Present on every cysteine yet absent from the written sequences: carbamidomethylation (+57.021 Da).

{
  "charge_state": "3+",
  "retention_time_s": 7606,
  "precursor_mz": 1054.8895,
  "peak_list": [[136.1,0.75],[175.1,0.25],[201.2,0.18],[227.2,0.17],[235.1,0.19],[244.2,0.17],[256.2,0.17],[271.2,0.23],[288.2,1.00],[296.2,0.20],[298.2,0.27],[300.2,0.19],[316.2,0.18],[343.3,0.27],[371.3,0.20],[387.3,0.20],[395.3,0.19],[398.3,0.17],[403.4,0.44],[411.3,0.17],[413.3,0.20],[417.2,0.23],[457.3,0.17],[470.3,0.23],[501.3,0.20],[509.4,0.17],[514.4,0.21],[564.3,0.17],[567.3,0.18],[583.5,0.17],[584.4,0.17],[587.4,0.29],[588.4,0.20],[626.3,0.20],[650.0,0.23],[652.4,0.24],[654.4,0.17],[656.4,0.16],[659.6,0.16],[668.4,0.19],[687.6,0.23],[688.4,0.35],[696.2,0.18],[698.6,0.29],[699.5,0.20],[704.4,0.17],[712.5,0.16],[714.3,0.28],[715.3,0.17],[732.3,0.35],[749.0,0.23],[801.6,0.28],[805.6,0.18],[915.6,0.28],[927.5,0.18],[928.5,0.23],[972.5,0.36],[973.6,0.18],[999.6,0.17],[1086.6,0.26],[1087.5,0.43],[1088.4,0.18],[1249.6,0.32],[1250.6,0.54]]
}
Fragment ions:
| m/z | ion |
|---|---|
| 175.1 | y1 |
| 288.2 | y2 |
| 403.4 | y3 |
| 587.4 | y5 |
| 688.4 | y6 |
| 801.6 | y7 |
| 915.6 | y8 |
| 972.5 | y9 |
| 1086.6 | y10 |
| 1249.6 | y11 |
| 201.2 | b2 |
| 316.2 | b3 |
| 732.3 | b7 |
| 928.5 | b9 |
| 271.2 | y2-NH3 |
| 298.2 | b3-H2O |
| 714.3 | b7-H2O |
| 704.4 | a7 |
| 136.1 | Imm-Y |
| 973.6 | y9 13C |
ID: LSDVDTTPVVVNGVVYALAYNGNLTALDLR [probable, 90%]
Modified residues: none
Monoisotopic mass: 3161.6608 Da
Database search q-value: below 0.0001
Observed mass: 3161.647 Da

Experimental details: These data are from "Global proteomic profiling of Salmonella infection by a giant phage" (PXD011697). Biological source: Salmonella phage SPN3US. Conditions of this sample: material: cells; medium: M9CA medium with glucose. The sample was digested using trypsin. The instrument was Orbitrap Fusion Lumos. Fragments were measured at unit resolution, so match them within 0.5 m/z.